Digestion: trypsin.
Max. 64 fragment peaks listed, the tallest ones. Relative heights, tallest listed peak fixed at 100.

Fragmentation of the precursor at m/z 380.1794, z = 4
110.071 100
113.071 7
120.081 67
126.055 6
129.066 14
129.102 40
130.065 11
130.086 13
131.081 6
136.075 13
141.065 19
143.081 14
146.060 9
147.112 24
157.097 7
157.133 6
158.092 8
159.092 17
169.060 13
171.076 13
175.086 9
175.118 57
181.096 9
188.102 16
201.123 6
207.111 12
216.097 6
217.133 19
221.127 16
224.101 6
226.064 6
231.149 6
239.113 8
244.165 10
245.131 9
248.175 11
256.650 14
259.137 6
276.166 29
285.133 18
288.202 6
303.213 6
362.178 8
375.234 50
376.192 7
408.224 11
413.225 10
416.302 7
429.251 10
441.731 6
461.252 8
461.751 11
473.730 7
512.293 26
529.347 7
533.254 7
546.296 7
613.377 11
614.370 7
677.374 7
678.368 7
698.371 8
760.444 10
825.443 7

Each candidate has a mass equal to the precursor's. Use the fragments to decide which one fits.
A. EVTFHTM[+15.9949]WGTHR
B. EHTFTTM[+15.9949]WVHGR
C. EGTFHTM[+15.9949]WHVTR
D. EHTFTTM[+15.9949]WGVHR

Chosen: C (EGTFHTM[+15.9949]WHVTR). Count of matched b and y ions: 2 for A, 1 for B, 7 for C and 1 for D.

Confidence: 99%
Ion assignments:
110.07  immonium H
120.08  immonium F
158.09  y1-NH3+
159.09  immonium W
169.06  b2-H2O+
175.12  y1+
201.12  internal VT
239.11  internal HT
256.65  y4++
259.14  y2-NH3+
276.17  y2+
285.13  internal FH
375.23  y3+
441.73  y7-CH4SO++
473.73  y7++
512.29  y4+
533.25  y8-H2O++
698.37  y5+